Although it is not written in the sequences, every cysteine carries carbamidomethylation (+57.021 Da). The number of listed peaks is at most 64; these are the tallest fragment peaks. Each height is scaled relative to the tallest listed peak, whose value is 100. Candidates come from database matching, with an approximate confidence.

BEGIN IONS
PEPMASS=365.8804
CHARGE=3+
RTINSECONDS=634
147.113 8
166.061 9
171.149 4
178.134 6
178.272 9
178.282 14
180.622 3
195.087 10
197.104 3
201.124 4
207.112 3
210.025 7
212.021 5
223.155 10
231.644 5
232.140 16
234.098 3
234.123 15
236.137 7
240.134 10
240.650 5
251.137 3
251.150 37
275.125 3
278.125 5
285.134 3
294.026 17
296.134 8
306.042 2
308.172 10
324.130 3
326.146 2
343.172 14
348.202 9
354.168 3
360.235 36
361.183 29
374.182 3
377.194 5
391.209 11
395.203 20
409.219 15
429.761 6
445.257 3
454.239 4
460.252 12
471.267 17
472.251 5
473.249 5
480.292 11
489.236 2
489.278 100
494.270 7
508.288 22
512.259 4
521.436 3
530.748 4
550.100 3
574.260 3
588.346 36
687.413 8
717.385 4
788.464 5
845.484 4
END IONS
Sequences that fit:
1. LHGTVVEGRK (99%)
Calculated mass: 1094.6196 Da
Cleavages seen: 7 of 9
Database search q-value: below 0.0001
Precursor neutral mass: 1094.619 Da
Order not fixed by the main ion series: L1-H2, G8-R9
Assigned peaks:
147.113,y1
180.622,y3^2
195.087,int. HG
201.124,int. TV
223.155,a2
236.137,y4-18^2
251.150,b2
278.125,int. HGT-18
296.134,int. HGT
308.172,b3
343.172,int. EGR
360.235,y3
391.209,b4-18
395.203,int. HGTV
409.219,b4
471.267,y4-18
472.251,y4-17
480.292,a5
489.278,y4
508.288,b5
588.346,y5
687.413,y6
788.464,y7
845.484,y8

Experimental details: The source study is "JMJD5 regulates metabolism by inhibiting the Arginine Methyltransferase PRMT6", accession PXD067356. Species in the dataset: Homo sapiens and Mus musculus. Experimental condition: genotype: JMJD5 catalytically dead mutant. Enzymatic digestion was performed using trypsin. Instrument: Orbitrap Fusion Lumos; fragmentation: HCD.